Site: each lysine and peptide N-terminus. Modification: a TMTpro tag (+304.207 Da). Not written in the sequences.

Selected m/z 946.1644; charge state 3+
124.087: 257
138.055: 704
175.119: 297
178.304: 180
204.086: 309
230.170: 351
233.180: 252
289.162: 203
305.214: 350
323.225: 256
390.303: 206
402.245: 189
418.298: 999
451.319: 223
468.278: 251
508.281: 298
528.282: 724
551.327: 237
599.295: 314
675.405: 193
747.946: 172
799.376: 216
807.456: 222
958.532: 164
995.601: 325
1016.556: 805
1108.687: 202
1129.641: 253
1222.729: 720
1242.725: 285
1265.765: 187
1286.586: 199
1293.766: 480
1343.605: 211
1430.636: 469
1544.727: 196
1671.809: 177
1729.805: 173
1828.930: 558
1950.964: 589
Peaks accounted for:
mz,ion
175.119,y1
289.162,y2
599.295,y4
799.376,y6
1286.586,y10
1343.605,y11
1430.636,y12
995.601,b3
1108.687,b4
1222.729,b5
1293.766,b6
1265.765,a6
305.214,intact tag
Ranked matches:
- KEELNAISGPNEFAEFYNR	99%
Mass error: +0.9 ppm
Share of listed intensity explained: 31%
Bonds covered: 11 of 18
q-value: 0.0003
Source protein: Splicing factor 3A subunit 3 (Sf3a3, Q9D554)
Protein positions: 69-87
Stretches of unproven order: K1-E3, P10-F13, A14-E15, F16-Y17

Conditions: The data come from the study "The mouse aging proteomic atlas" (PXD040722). Material from Mus musculus was analysed. Sample conditions: strain: C57BL/6J; genotype: wild type; mixed in run: ages 6, 15, 24 and 30 months. The proteins underwent trypsin digestion. The peptides were measured on Orbitrap Fusion Lumos.